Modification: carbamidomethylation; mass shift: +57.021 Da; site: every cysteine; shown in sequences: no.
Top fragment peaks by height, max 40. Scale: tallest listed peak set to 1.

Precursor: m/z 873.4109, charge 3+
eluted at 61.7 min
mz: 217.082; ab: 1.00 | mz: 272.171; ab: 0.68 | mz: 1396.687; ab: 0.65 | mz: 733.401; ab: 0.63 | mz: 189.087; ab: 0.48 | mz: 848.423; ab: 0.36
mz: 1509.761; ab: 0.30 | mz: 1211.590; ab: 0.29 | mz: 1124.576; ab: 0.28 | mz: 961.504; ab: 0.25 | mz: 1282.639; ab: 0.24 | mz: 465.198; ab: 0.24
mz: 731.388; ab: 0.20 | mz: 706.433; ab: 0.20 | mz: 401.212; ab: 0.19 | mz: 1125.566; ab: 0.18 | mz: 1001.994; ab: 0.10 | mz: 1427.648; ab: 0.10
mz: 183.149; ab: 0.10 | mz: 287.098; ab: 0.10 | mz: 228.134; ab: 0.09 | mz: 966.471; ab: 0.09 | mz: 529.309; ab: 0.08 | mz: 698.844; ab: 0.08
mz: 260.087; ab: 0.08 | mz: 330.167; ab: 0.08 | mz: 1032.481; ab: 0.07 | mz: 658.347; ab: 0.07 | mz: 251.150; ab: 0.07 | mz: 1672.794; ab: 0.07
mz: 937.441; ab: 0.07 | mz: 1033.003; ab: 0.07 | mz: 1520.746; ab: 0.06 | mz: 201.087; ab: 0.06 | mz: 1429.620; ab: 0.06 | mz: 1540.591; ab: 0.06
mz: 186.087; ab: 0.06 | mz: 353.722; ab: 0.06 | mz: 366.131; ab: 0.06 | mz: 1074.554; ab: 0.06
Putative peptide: SEINGDAGSNYINASYIDGFKEPR selected as M+1
Certainty: fairly high, 85%
Bond coverage: 14 of 23 | Neutral mass: 2617.211 Da (M+1 peak)
Explained peaks: [(186.087, "NA internal"), (189.087, "a2"), (217.082, "b2"), (228.134, "IN internal"), (272.171, "y2"), (287.098, "NGD internal"), (330.167, "b3"), (401.212, "y3"), (529.309, "y4"), (698.844, "y12^2+"), (733.401, "y6"), (848.423, "y7"), (937.441, "y16^2+"), (961.504, "y8"), (1124.576, "y9"), (1211.590, "y10"), (1282.639, "y11"), (1396.687, "y12"), (1509.761, "y13")]

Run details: The sample analysed here came from Homo sapiens. Conditions of this sample: clinical group: rheumatoid arthritis; material: CD56+ NK cells; treatment: tocilizumab; time: 4 months; method: LC-MS/MS Q Exactive. These are HCD spectra.